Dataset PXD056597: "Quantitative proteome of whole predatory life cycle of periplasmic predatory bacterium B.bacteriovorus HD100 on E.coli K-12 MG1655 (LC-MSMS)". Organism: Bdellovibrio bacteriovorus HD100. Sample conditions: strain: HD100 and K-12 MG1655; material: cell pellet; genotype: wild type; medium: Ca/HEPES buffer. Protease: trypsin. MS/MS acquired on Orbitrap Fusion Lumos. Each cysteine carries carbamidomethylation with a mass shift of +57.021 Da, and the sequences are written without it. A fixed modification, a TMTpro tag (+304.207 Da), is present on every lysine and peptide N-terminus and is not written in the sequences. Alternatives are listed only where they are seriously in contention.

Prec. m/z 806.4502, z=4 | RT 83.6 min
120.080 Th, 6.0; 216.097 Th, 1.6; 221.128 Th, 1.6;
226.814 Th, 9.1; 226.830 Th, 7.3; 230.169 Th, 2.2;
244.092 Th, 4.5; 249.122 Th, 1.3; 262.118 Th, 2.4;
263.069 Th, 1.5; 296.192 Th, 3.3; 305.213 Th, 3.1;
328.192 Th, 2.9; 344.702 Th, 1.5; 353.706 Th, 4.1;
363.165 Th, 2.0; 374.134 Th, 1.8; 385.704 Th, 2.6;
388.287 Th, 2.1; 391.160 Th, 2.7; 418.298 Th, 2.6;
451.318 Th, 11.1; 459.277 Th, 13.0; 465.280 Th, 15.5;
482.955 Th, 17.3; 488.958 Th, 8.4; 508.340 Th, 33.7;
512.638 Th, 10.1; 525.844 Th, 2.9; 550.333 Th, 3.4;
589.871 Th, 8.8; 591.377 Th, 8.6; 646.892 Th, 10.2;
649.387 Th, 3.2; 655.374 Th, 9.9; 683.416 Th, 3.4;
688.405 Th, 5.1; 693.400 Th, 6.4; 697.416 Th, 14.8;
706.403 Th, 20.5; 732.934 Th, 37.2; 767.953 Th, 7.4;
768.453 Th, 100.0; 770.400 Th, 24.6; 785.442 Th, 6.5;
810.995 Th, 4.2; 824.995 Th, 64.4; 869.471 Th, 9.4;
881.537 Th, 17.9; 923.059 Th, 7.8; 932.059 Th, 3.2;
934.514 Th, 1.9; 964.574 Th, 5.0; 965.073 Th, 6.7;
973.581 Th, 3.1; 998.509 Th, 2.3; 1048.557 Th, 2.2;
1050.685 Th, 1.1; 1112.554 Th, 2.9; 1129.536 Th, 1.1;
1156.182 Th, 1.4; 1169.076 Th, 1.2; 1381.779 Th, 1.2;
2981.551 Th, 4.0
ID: LKEAQNTAALLTTFNEVDM(+15.99)GK
Assignment confidence: 0.99
Formula: C123[13C]21H239N29[15N]6O44S
Precursor mass error: -2.2 ppm
Matched intensity: 76%
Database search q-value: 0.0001
From protein: Dihydrolipoyllysine-residue succinyltransferase component of 2-oxoglutarate dehydrogenase complex (sucB, Q6MJP1)
Residues: 206-226
Precursor neutral mass: 3221.772 Da
Fragment matches:
imm F 120.080
int NT 216.097
int TF-CO 221.128
int NE 244.092
int TF 249.122
int FN 262.118
int DM(+15.99) 263.069
y3-CH4SO++ 296.192
whole tag 305.213
y3++ 328.192
y4-CH4SO++ 353.706
int TFN 363.165
y4++ 385.704
int FNE 391.160
b1 418.298
y1 451.318
y2 508.340
b4++ 525.844
b5++ 589.871
y3-CH4SO 591.377
b6++ 646.892
y3 655.374
b7-H2O++ 688.405
b7++ 697.416
y4-CH4SO 706.403
b8++ 732.934
b9++ 768.453
y4 770.400
b10++ 824.995
y5 869.471
b11++ 881.537
b12-H2O++ 923.059
b12++ 932.059
y6-CH4SO 934.514
b13-H2O++ 973.581
y6 998.509
y7-CH4SO 1048.557
b4 1050.685
y7 1112.554